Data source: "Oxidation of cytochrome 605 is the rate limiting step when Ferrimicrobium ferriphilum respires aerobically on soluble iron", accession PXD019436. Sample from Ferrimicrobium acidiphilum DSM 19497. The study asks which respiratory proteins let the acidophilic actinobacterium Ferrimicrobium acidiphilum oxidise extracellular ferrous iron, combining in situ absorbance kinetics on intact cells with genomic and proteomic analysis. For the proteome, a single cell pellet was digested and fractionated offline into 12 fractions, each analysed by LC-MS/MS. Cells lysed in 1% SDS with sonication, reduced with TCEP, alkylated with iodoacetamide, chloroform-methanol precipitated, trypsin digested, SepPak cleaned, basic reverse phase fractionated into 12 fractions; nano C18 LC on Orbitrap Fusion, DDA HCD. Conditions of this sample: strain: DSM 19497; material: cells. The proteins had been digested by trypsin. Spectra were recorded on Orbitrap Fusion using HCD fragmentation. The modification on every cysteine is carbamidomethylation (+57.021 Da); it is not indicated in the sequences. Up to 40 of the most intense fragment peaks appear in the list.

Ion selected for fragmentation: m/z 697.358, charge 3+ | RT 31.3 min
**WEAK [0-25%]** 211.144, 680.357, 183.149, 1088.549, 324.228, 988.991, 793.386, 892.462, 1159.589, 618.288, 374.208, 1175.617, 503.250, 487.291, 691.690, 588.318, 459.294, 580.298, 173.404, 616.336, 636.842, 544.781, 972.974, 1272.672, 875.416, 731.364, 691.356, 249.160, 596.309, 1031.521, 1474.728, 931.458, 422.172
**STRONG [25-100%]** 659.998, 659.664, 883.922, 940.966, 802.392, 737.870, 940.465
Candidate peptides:
#1 LPLYEN[Deamidated]SLAGGSLRPVCDK, near certain
Mods: deamidation on N6; Elemental formula: C91H148N24O30S; Intensity explained: 95%; Cleavages seen: 12 of 18; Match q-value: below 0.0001; Taxon: Ferrimicrobium acidiphilum; Residues the ladder does not order: G11-R14, P15-V16, C17-K19
Ions assigned: y_3 +CDK 422.172, y_5 +PV 618.288, y_9 1031.521, y_10 +G 1088.549, y_10++ 544.781, y_11 +A 1159.589, y_11++ 580.298, y_12 +L 1272.672, y_12++ 636.842, y_13++ +S 680.357, y_14 +N[Deamidated] 1474.728, y_14++ 737.870, y_15++ +E 802.392, y_16++ +Y 883.922, y_17++ +L 940.465, y_18++ +P 988.991, y_18+++ 659.664, b_2 +LP 211.144, b_3 +L 324.228, b_4 +Y 487.291, b_5 +E 616.336, b_6 +N[Deamidated] 731.364, y_15-H2O++ 793.386, y_16-NH3++ 875.416, y_17-H2O++ 931.458, a_2 183.149, a_4 459.294, precursor-H2O+++ 691.356, int PLY 374.208, int PLYE 503.250, y_18+++ M+1 659.998, precursor-H2O+++ M+1 691.690, y_17++ M+1 940.966